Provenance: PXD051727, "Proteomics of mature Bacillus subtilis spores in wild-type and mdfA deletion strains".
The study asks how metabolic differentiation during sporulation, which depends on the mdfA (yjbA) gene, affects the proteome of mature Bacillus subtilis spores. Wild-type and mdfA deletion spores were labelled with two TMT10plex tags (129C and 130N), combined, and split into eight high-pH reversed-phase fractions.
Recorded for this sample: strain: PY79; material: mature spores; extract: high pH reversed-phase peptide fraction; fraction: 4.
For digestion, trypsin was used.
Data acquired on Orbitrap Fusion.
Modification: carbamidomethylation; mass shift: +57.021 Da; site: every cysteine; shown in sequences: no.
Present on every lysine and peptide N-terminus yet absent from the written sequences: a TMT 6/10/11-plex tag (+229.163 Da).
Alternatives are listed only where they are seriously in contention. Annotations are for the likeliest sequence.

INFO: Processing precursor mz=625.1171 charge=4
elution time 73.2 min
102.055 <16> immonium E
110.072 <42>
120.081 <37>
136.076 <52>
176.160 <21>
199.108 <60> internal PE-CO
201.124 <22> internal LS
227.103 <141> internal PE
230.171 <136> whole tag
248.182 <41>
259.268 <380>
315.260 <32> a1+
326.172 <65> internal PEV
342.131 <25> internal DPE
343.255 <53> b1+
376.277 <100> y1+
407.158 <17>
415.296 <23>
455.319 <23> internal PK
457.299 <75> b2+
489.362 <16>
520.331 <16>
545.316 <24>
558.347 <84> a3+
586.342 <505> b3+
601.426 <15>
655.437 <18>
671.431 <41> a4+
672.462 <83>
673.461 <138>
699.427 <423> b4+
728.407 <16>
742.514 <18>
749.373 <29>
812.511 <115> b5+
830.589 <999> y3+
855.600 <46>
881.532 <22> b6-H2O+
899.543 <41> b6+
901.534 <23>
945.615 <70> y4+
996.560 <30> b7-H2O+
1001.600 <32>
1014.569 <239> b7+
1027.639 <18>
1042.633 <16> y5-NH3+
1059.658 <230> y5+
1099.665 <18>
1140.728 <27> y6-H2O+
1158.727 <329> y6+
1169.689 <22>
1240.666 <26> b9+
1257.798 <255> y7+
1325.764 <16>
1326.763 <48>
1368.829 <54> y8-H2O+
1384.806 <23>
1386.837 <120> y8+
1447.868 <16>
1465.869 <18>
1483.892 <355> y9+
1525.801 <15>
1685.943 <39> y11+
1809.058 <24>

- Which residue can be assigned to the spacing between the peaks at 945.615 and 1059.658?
  The gap is 114.043, which matches asparagine (N), residue mass 114.043.

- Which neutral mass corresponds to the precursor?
  From (m/z − 1.00728) × 4 we get 2496.439 Da.

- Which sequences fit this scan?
  1. LNELLSDPEVVNDPKK, probability 0.99